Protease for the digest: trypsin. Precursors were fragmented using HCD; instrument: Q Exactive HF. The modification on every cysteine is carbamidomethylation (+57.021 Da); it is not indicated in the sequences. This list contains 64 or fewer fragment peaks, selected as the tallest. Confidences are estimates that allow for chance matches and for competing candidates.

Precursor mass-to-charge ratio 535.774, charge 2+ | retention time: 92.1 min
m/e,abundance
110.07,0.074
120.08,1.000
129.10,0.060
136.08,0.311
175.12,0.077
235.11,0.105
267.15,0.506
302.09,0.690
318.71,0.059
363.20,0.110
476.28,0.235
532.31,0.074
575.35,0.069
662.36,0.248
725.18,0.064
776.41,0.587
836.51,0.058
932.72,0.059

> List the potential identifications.
* FFNWLSTR (prob. 0.99)

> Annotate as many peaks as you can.
120.08 is F immonium; 175.12 is y(1); 267.15 is a(2); 363.20 is y(3); 476.28 is y(4); 662.36 is y(5); 776.41 is y(6)